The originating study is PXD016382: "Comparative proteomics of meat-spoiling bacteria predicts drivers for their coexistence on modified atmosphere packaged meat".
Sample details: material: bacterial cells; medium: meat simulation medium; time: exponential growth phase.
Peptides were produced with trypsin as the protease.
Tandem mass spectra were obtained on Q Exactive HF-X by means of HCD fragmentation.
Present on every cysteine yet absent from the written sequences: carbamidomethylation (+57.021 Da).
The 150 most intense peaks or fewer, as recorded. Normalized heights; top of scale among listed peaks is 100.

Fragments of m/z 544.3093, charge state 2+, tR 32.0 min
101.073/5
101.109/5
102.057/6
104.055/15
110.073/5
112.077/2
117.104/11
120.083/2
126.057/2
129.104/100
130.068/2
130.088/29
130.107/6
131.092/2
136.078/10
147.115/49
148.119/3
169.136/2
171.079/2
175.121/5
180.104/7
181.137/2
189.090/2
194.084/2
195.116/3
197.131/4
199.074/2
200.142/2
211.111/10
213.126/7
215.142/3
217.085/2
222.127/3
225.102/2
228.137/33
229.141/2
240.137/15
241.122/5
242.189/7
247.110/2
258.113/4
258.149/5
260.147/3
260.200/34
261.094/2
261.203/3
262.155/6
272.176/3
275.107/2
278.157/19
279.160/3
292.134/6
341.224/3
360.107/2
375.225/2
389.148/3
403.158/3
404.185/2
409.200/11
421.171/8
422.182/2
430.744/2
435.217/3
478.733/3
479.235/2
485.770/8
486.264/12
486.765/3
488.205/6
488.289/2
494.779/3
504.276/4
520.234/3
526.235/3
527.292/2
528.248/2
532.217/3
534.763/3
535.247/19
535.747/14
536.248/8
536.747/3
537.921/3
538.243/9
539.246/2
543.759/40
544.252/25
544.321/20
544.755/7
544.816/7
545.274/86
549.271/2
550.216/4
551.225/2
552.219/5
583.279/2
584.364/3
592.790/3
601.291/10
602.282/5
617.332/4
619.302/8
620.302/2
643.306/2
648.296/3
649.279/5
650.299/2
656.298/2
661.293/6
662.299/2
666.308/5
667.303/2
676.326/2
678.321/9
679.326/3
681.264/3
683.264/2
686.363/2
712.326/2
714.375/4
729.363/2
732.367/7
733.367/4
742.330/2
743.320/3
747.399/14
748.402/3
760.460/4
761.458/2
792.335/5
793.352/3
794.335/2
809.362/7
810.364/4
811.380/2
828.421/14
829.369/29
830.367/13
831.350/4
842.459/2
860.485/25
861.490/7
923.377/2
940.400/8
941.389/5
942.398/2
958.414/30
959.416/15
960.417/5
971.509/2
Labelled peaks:
m/z 147.115: y1 +K
m/z 260.200: y2 +L
m/z 375.225: y3 +D
m/z 504.276: y4 +E
m/z 619.302: y5 +D
m/z 747.399: y6 +K
m/z 860.485: y7 +I
m/z 430.744: y7++
m/z 494.779: y8++ +Q
m/z 228.137: b2 +VQ
m/z 341.224: b3 +I
m/z 828.421: b7
m/z 129.104: y1-H2O
m/z 130.088: y1-NH3
m/z 242.189: y2-H2O
m/z 486.264: y4-H2O
m/z 601.291: y5-H2O
m/z 485.770: y8-H2O++
m/z 211.111: b2-NH3
m/z 200.142: a2
m/z 360.107: int DED
m/z 488.205: int KDED
m/z 101.073: Q immonium
m/z 101.109: K immonium
m/z 102.057: E immonium
m/z 130.107: y1-H2O isotope
m/z 131.092: y1-NH3 isotope
m/z 148.119: y1 isotope
m/z 229.141: b2 isotope
m/z 261.203: y2 isotope
m/z 620.302: y5 isotope
m/z 748.402: y6 isotope
m/z 861.490: y7 isotope
What it could be: {"VQIKDEDLK": 0.99}
Modifications: none
Elemental formula: C47H82N12O17
Calculated monoisotopic mass: 1086.5921 Da
Precursor mass error: +11.0 ppm
Matched intensity: 37%
Protein: Foldase protein PrsA (prsA, A0AAW9K2S6)
Position in protein: 271-279
Neutral mass: 1086.604 Da
Specificity: one end was not made by the enzyme
Order taken from the database: none